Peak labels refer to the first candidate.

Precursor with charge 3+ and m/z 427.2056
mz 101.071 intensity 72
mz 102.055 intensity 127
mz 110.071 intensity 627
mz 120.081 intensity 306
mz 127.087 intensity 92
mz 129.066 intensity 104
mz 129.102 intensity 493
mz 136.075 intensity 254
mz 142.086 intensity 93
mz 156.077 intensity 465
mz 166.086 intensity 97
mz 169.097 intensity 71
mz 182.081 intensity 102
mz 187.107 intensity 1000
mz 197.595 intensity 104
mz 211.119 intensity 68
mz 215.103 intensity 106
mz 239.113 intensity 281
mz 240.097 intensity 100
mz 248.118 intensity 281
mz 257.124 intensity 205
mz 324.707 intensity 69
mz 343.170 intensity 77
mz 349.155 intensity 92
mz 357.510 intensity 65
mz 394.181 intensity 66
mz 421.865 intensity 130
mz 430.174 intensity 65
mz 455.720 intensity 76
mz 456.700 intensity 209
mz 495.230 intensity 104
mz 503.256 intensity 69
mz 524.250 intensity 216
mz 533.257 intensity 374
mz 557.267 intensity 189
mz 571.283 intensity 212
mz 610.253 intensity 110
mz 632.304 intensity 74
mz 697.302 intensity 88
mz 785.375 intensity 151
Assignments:
| m/z | ion |
|---|---|
| 156.077 | y1 +H |
| 257.124 | y2 +T |
| 129.066 | y2++ |
| 394.181 | y3 +H |
| 197.595 | y3++ |
| 495.230 | y4 +T |
| 248.118 | y4++ |
| 610.253 | y5 +D |
| 533.257 | y9++ |
| 215.103 | b2 +DV |
| 557.267 | b5 +ARD |
| 785.375 | b7 +ID |
| 239.113 | y2-H2O |
| 524.250 | y9-H2O++ |
| 187.107 | a2 |
| 343.170 | int(ARD) |
| 110.071 | immonium H |
Interpretation: DVARDIDTHTH
Estimated confidence: 99%
Also possible: none close
PTMs: none
Formula: C52H82N18O20
Calculated monoisotopic mass: 1278.5953 Da
Precursor mass error: -0.2 ppm
Bond coverage: 7 of 10
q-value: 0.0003
From protein: ATP-dependent RNA helicase DDX42 (DDX42, Q86XP3)
Organism: Homo sapiens
Observed mass: 1278.595 Da
Peptide ends: one end was not made by the enzyme

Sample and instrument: Organism(s): Homo sapiens. The sample: material: prefrontal cortex, sarkosyl-insoluble filament extract; clinical group: FTLD-TDP type C; extract: sarkosyl-insoluble, chymotrypsin digest; fraction: 1. Proteolysis: chymotrypsin. For these measurements the instrument was Q Exactive Plus and fragmentation was done by HCD.